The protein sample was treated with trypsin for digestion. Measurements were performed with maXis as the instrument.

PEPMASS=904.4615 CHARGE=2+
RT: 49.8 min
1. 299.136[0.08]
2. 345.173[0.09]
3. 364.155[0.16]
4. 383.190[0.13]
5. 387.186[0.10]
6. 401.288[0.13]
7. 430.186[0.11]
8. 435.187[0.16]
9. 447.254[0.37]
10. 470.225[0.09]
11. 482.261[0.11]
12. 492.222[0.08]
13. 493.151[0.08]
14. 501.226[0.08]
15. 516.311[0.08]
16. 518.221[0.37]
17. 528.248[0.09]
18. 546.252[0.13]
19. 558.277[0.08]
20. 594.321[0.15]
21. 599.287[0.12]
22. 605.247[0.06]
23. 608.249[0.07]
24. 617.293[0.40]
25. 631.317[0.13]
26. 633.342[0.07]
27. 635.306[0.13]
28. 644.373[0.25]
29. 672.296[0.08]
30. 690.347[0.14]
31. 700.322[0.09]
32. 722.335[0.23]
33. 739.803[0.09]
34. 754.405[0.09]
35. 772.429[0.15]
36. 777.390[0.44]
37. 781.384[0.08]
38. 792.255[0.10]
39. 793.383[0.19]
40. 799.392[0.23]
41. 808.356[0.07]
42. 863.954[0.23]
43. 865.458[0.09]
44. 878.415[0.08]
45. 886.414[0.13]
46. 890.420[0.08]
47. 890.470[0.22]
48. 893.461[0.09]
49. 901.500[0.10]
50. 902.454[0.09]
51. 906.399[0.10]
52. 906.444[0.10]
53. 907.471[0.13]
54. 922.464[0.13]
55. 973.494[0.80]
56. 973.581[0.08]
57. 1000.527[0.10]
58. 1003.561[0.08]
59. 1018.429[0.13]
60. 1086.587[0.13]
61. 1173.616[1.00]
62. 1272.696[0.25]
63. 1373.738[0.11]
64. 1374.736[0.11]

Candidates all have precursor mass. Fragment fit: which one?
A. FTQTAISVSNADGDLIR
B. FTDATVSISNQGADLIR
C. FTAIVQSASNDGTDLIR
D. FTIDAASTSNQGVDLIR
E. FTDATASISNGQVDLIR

FTDATVSISNQGADLIR, option B.

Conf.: 99%
Fragment annotation: 1173.616 -> y11, 973.494 -> y9, 617.293 -> b6-H2O, 518.221 -> b5-H2O, 1272.696 -> y12, 644.373 -> y6, 722.335 -> b7, 364.155 -> b3, 435.187 -> b4, 772.429 -> y7, 922.464 -> b9, 401.288 -> y3, 1086.587 -> y10, 635.306 -> b6, 1374.736 -> y13 13C, 1373.738 -> y13, 387.186 -> int. DATV, 516.311 -> y4